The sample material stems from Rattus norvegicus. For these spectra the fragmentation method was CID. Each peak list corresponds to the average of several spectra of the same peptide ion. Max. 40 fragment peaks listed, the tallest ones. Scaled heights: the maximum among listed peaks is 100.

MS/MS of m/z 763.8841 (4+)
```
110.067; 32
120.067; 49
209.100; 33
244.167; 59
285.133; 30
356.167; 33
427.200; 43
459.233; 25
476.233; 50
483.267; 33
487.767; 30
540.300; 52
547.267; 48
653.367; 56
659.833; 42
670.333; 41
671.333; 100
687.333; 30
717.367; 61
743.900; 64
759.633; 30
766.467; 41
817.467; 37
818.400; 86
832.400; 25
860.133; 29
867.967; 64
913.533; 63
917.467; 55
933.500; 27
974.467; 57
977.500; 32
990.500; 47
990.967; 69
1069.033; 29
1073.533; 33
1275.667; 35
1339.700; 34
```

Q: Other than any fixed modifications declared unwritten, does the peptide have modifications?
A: Yes, specifically oxidation on M25.

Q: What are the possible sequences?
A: AHFAIMFVGVNMTFFPQHFLGLAGM[Oxidation]PR (confident)

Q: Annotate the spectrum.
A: 476.233 is y4, 547.267 is y5 +A, 717.367 is y7 +GL, 977.500 is y9 +FL, 1339.700 is y12 +PQH, 670.333 is y12^2, 743.900 is y13^2 +F, 867.967 is y15^2 +TF, 933.500 is y16^2 +M, 990.500 is y17^2 +N, 209.100 is b2 +AH, 356.167 is b3 +F, 427.200 is b4 +A, 540.300 is b5 +I, 671.333 is b6 +M, 818.400 is b7 +F, 917.467 is b8 +V, 459.233 is b8^2, 974.467 is b9 +G, 487.767 is b9^2, 1073.533 is b10 +V, 659.833 is b12^2 +NM, 483.267 is y5-CH4SO, 653.367 is y7-CH4SO, 766.467 is y8-CH4SO, 913.533 is y9-CH4SO, 759.633 is parent-NH3^4, 285.133 is int. HF

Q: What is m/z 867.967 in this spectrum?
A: The annotation at m/z 867.967 is y15^2, which stands for the last 15 residues (TFFPQHFLGLAGMPR), charge 2+.

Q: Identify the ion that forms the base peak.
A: At m/z 671.333 the ion is b6, which denotes the first 6 residues (AHFAIM), charge 1+.

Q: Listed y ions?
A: y4, y5, y7, y9, y12, y13, y15, y16 and y17.